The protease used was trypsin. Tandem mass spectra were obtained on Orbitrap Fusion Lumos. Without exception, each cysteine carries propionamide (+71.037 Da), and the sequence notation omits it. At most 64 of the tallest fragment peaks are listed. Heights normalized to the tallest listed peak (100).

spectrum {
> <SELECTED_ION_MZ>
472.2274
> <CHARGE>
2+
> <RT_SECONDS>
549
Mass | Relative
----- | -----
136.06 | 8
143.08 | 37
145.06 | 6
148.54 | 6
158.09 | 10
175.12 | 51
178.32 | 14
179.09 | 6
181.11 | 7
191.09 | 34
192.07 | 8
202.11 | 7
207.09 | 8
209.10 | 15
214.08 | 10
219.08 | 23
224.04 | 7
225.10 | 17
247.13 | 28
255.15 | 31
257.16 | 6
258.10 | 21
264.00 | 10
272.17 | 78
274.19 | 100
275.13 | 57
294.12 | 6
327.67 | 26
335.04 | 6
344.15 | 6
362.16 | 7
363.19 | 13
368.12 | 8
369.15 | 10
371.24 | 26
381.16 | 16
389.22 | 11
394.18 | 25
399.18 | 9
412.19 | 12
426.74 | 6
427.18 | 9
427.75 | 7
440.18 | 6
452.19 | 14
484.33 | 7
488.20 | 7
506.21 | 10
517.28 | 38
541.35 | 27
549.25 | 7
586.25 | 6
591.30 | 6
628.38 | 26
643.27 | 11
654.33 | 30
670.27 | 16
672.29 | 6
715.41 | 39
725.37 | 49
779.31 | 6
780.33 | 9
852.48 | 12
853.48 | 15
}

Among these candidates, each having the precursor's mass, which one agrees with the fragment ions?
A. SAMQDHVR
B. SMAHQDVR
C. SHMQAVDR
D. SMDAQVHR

B

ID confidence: 99%
Fragment ions: y1 (175.12), y2 (274.19), y3 (389.22), y4 (517.28), y5 (654.33), y5++ (327.67), y6 (725.37), y6++ (363.19), b2 (219.08), b4 (427.18), b6 (670.27), y1-NH3 (158.09), y2-NH3 (257.16), a2 (191.09), a4 (399.18), internal HQD (381.16), internal AHQD (452.19)